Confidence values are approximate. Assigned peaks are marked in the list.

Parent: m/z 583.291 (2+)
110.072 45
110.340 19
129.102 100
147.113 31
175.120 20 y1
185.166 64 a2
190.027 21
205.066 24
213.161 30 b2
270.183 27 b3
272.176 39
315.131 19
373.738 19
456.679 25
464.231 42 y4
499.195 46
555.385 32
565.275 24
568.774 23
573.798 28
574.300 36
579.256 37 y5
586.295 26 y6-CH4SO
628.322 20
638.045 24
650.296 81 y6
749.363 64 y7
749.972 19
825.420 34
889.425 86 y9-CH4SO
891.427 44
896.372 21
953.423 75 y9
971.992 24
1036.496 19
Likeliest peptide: IVGM(ox)VADAM(ox)AR, probability 0.99
Elemental formula: C47H84N14O16S2
Theoretical neutral mass: 1164.5631 Da
Share of listed intensity explained: 43%
Backbone bonds with an ion: 7 of 10
Residues whose order the peaks leave open: I1-V2, A8-A10

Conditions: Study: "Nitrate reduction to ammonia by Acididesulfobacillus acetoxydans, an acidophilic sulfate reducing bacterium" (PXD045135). Source species: Acididesulfobacillus acetoxydans. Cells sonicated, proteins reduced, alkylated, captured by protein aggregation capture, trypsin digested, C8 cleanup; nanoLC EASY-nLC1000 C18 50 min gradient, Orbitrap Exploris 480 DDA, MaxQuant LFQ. Conditions of this sample: strain: DSM 29876; material: cells; medium: anoxic basal medium with glycerol and yeast extract; time: mid-exponential phase; treatment: sulfate as electron acceptor (20 mM sulfate). Digestion protease: trypsin. The instrument in this experiment was Orbitrap Exploris 480; ions were fragmented by HCD.